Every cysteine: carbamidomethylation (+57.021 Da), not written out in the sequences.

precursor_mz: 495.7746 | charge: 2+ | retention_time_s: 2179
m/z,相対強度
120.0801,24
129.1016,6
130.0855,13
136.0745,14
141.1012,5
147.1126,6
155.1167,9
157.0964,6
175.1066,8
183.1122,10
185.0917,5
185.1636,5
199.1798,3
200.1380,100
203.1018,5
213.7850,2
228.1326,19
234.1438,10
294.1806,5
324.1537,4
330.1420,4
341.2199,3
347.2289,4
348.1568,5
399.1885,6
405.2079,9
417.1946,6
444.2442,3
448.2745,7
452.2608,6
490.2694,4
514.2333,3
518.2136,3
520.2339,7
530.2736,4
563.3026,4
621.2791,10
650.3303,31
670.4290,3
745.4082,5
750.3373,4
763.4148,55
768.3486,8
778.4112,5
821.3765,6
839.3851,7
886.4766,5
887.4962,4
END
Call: NILSDTLSK (99%)
Modifications: none
Monoisotopic mass: 989.5393 Da
Matched intensity: 56%
From protein: PB1 domain-containing protein (hpo-35, Q93726)
Location: 269-277
Organism: Caenorhabditis elegans
Neutral mass: 989.535 Da
Residues whose order the peaks leave open: N1-I2
Peak labels: [(129.10, "y(1)-H2O"), (130.09, "y(1)-NH3"), (147.11, "y(1)"), (200.14, "a(2)"), (228.13, "b(2)"), (234.14, "y(2)"), (341.22, "b(3)"), (347.23, "y(3)"), (417.19, "int(LSDT)"), (448.27, "y(4)"), (563.30, "y(5)"), (650.33, "y(6)"), (745.41, "y(7)-H2O"), (763.41, "y(7)")]

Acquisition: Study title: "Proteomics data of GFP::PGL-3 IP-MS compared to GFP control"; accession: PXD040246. Origin (species): Caenorhabditis elegans. The sample: material: embryos; treatment: heat stress (26 °C); extract: GFP-Trap immunoprecipitation. Proteins were digested with trypsin. Fragmentation: HCD; instrument: Orbitrap Exploris 480.